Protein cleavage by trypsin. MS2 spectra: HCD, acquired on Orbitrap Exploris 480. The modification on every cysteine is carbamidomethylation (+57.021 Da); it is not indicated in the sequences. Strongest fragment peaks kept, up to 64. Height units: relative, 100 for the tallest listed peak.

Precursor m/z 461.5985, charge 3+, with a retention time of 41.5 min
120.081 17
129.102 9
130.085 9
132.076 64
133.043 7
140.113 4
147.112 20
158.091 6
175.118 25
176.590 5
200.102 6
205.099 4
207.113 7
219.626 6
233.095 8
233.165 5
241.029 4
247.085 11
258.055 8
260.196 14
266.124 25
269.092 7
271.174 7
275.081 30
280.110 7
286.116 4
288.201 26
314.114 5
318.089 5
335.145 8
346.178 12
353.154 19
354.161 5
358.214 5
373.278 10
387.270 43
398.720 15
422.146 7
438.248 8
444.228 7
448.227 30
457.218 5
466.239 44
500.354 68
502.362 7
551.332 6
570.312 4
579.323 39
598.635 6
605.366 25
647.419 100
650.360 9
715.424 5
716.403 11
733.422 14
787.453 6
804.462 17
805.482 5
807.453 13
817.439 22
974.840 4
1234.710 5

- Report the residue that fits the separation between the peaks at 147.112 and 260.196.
  Gap: 113.084 | Match: leucine or isoleucine (L/I) | Residue mass: 113.084

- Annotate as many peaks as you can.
  147.112 (y1), 260.196 (y2), 373.278 (y3), 605.366 (y5), 733.422 (y6), 804.462 (y7), 266.124 (b2), 353.154 (b3), 466.239 (b4), 579.323 (b5), 650.360 (b6), 129.102 (y1-18), 130.085 (y1-17), 716.403 (y6-17), 358.214 (y6-18(2+)), 335.145 (b3-18), 448.227 (b4-18), 438.248 (a4), 551.332 (a5), 346.178 (int TML)

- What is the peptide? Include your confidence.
  * HQSLLAQTMLIK, probability 0.99